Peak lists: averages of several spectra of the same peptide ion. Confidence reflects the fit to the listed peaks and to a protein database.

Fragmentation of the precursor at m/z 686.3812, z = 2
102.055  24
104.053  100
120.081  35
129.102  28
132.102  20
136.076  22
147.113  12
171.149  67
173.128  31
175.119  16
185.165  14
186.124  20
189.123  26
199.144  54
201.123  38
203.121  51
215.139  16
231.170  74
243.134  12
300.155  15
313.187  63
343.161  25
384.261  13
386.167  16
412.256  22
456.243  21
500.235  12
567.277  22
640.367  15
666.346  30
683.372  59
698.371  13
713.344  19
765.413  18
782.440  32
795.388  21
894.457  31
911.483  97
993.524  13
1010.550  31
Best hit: VVNVGDVVEVMVL, very high, 99%
Mods: none
Share of listed intensity explained: 63%
Backbone bonds with an ion: 9 of 12
Protein's organism: Escherichia coli
Residues whose order the peaks leave open: G5-V7
Ions assigned:
| m/z | ion |
|---|---|
| 104.053 | immonium M |
| 911.483 | b9 |
| 231.170 | y2 |
| 171.149 | a2 |
| 313.187 | b3 |
| 683.372 | b7 |
| 199.144 | b2 |
| 782.440 | b8 |
| 1010.550 | b10 |
| 894.457 | b9-NH3 |
| 666.346 | b7-NH3 |
| 102.055 | immonium E |
| 567.277 | b6-NH3 |
| 412.256 | b4 |
| 132.102 | y1 |
| 765.413 | b8-NH3 |
| 386.167 | int. NVGD |
| 993.524 | b10-NH3 |
| 384.261 | a4 |

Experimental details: Source organism: Escherichia coli. Ions fragmented via HCD.